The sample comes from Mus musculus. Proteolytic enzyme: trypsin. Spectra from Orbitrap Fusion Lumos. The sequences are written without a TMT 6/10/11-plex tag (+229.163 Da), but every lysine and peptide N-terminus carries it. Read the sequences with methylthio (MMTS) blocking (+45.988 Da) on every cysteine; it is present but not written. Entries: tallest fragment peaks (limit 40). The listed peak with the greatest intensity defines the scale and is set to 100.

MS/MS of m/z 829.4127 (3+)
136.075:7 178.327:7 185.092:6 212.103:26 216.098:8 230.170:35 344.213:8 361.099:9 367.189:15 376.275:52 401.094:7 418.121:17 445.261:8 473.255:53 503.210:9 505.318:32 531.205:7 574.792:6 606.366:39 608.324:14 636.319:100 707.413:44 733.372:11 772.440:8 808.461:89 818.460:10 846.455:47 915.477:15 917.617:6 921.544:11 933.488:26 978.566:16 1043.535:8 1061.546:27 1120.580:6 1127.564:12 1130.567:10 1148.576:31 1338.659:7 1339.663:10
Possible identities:
- NEYPLSQSPNCGITTTEK (confident)
Formula: C100[13C]8H174N24[15N]2O36S2
Theoretical neutral mass: 2485.2235 Da
Bond coverage: 16 of 17
Species: Mus musculus
Precursor neutral mass: 2485.216 Da
Order not fixed by the main ion series: P9-N10
Assignments:
mz,ion
136.075,immonium Y
185.092,internal-SP
212.103,internal-PN
216.098,internal-SQ
230.170,tag ion
344.213,b1
361.099,internal-PNC
376.275,y1
418.121,internal-PNCG
445.261,a2
473.255,b2
505.318,y2
531.205,internal-PNCGI
606.366,y3
608.324,a3
636.319,b3
707.413,y4
733.372,b4
808.461,y5
818.460,a5
846.455,b5
915.477,b6-H2O
921.544,y6
933.488,b6
978.566,y7
1043.535,b7-H2O
1061.546,b7
1120.580,a8
1127.564,y8
1130.567,b8-H2O
1148.576,b8
1338.659,y10
1339.663,y10 isotope